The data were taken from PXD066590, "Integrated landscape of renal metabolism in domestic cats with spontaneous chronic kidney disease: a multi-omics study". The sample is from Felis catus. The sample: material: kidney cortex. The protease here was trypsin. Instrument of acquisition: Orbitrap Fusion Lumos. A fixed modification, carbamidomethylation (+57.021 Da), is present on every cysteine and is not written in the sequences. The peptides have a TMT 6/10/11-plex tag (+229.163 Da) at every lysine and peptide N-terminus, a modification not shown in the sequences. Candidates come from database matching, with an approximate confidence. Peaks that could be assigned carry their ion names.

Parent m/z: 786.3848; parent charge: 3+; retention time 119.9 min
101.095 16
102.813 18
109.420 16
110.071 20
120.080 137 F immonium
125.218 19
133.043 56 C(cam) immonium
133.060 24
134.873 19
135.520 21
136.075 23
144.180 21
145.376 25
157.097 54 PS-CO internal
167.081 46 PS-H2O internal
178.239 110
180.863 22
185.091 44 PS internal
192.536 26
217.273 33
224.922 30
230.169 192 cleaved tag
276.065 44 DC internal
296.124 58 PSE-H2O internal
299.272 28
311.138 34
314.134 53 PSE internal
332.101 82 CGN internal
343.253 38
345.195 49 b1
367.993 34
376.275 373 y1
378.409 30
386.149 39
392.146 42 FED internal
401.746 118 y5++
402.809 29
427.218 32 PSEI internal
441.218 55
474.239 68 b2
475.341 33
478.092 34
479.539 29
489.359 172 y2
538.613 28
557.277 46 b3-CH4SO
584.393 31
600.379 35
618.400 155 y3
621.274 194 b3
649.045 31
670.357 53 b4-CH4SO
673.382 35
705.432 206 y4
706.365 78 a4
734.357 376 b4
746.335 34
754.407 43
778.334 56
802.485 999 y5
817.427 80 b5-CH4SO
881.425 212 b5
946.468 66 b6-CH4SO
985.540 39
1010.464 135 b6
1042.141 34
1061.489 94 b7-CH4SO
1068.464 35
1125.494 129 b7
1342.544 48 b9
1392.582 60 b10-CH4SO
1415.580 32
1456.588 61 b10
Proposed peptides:
1. DEM(+15.99)IFEDCGNVPSEIK | 99%
Calculated mass: 2356.1332 Da
Precursor error: -0.3 ppm
Intensity explained: 79%
Bonds covered: 14 of 15
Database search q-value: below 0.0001